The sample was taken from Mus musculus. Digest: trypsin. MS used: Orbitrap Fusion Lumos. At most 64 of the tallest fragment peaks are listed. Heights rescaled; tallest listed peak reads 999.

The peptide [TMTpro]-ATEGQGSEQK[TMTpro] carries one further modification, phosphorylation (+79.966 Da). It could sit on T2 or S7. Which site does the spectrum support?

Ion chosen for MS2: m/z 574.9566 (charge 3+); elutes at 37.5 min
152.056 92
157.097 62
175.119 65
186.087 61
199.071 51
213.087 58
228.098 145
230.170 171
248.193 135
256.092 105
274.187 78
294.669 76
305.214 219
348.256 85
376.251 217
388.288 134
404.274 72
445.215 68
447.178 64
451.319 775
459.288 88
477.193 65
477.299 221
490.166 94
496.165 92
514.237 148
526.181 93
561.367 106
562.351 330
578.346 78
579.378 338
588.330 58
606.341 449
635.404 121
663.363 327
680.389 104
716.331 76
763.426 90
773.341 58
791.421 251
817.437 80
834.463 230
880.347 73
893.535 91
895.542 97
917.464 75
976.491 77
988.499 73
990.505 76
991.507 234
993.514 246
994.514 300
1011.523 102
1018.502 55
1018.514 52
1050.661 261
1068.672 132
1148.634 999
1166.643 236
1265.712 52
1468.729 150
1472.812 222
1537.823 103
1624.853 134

The modification is located at S7, i.e. [TMTpro]-ATEGQGS[Phospho]EQK[TMTpro]. There is a fit between b_3 at 606.341, b_4 at 663.363 and b_5 at 791.421 and S7, and none between b_3 at 606.341, b_4 at 663.363 and b_5 at 791.421 and T2.

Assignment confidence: almost certain, 99%
Interpreted peaks:
* 305.214 = cleaved tag
* 348.256 = a_1
* 376.251 = b_1
* 451.319 = y_1
* 459.288 = b_2-H2O
* 477.299 = b_2
* 561.367 = y_2-H2O
* 562.351 = y_2-NH3
* 578.346 = a_3
* 579.378 = y_2
* 588.330 = b_3-H2O
* 606.341 = b_3
* 663.363 = b_4
* 763.426 = a_5
* 791.421 = b_5
* 834.463 = y_5-H3PO4
* 917.464 = b_7-H3PO4